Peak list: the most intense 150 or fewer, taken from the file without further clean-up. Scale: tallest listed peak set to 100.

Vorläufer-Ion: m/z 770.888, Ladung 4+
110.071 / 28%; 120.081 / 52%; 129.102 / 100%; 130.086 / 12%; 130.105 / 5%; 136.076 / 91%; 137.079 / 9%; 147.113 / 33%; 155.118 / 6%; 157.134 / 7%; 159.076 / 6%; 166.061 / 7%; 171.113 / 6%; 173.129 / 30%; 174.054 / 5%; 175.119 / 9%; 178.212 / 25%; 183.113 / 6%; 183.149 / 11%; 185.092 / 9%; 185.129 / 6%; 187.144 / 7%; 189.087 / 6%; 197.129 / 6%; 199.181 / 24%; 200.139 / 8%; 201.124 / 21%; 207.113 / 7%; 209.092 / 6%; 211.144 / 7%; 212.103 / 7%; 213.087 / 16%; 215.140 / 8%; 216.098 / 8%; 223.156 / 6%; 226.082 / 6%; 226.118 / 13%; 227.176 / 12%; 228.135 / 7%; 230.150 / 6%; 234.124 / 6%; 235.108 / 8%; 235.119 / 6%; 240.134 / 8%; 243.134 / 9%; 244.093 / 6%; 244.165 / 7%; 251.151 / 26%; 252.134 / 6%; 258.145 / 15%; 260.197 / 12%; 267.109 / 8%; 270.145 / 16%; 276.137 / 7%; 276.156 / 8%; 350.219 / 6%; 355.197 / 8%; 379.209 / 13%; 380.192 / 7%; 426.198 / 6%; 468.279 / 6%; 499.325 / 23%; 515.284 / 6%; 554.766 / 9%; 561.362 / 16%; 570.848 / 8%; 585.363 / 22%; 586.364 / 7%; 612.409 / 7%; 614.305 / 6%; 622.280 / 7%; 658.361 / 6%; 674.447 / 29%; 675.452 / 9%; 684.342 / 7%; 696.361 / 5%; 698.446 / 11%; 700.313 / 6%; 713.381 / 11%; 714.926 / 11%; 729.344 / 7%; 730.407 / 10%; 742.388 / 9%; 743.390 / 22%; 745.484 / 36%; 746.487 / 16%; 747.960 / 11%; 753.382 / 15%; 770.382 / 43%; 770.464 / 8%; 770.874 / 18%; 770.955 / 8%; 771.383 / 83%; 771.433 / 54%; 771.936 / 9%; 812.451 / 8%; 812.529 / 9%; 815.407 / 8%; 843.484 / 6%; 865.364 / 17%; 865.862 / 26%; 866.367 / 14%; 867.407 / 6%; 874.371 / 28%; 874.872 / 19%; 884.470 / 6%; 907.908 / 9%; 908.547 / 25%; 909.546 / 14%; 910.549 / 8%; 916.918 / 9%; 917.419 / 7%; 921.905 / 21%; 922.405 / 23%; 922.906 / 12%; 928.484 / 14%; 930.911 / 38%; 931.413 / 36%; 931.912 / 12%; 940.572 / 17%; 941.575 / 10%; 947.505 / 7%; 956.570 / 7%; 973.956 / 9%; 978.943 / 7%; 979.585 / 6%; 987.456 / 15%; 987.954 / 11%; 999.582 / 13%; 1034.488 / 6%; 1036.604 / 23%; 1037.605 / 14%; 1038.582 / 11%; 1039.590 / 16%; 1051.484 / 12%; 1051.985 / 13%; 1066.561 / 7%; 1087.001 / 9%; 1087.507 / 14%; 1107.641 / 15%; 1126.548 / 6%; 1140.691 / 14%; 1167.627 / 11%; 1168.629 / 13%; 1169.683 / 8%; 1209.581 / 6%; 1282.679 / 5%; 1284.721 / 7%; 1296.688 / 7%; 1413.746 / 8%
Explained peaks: y1 +K at 147.11 | y2 +I at 260.20 | y3^2+ +L at 187.14 | y5 +ST at 561.36 | y6 +I at 674.45 | y7 +A at 745.48 | y8 +Y at 908.55 | y9 +A at 979.59 | y10 +G at 1036.60 | y11 +A at 1107.64 | y20^3+ at 696.36 | b2 +IH at 251.15 | b3 +Q at 379.21 | b16^2+ at 874.37 | b17^2+ +L at 930.91 | b18^2+ +L at 987.46 | b20^2+ +AG at 1051.48 | b21^2+ +A at 1087.00 | y1-H2O at 129.10 | y1-NH3 at 130.09 | b16-H2O^2+ at 865.36 | b16-NH3^2+ at 865.86 | b17-H2O^2+ at 921.91 | b18-NH3^2+ at 978.94 | a2 at 223.16 | int. GSL-H2O at 240.13 | int. GSL at 258.15 | imm H at 110.07 | imm Y at 136.08 | y1-H2O M+1 at 130.11 | imm Y M+1 at 137.08 | y6 M+1 at 675.45 | y7 M+1 at 746.49 | b16-NH3^2+ M+1 at 866.37 | b16^2+ M+1 at 874.87 | y8 M+1 at 909.55 | y8 M+2 at 910.55 | b17-H2O^2+ M+1 at 922.41 | b17-H2O^2+ M+2 at 922.91 | b17^2+ M+1 at 931.41 | b17^2+ M+2 at 931.91 | b18^2+ M+1 at 987.95 | y10 M+1 at 1037.61 | b20^2+ M+1 at 1051.99 | b21^2+ M+1 at 1087.51
Candidates:
- IHQNN[Deamidated]GLDTENNHN[Deamidated]GSLLAGAYAISTLIK | 0.45
- IHQNN[Deamidated]GLDTEN[Deamidated]NHNGSLLAGAYAISTLIK | 0.10
- IHQNN[Deamidated]GLDTENN[Deamidated]HNGSLLAGAYAISTLIK | 0.10
- IHQNNGLDTEN[Deamidated]NHN[Deamidated]GSLLAGAYAISTLIK | 0.10
Observed mass: 3079.523 Da

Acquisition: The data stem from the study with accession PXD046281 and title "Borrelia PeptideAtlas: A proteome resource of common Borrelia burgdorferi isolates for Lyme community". Sample species: Borreliella burgdorferi. Experimental condition: run type: fraction series; strain: B31-5A4; extract: total proteome, high pH reversed-phase fractionation; fraction: fraction 7.